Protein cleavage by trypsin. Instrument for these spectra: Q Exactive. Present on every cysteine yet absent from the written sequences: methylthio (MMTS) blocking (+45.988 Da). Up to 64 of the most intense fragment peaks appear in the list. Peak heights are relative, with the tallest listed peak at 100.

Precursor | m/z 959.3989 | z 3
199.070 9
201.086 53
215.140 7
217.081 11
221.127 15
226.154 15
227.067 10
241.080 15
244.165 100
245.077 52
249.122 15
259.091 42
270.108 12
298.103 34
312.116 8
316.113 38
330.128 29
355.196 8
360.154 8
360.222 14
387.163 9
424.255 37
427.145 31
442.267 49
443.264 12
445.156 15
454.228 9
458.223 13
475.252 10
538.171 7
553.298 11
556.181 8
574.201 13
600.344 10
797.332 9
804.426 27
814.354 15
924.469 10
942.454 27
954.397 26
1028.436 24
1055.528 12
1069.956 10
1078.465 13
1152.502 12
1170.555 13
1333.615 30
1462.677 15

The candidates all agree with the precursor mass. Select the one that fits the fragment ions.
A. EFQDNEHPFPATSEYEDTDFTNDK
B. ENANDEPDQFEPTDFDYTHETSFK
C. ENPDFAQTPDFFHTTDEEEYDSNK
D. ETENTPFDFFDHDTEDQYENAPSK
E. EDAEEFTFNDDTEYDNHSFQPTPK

E, namely EDAEEFTFNDDTEYDNHSFQPTPK. b and y ions with a match: 0 for A, 0 for B, 0 for C, 0 for D and 13 for E.

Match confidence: 99%
Peaks accounted for: 201.086 int(AE) | 217.081 a2 | 221.127 int(FT-28) | 226.154 y2-18 | 227.067 b2-18 | 241.080 int(EE-18) | 244.165 y2 | 245.077 b2 | 249.122 int(FT) | 259.091 int(EE) | 298.103 b3-18 | 312.116 int(AEE-18) | 316.113 b3 | 330.128 int(AEE) | 424.255 y4-18 | 427.145 b4-18 | 442.267 y4 | 445.156 b4 | 553.298 y5-17 | 574.201 b5 | 804.426 y7 | 924.469 y8-17 | 954.397 y16^2 | 1055.528 y9 | 1069.956 y18-17^2 | 1078.465 y18^2 | 1170.555 y10 | 1333.615 y11 | 1462.677 y12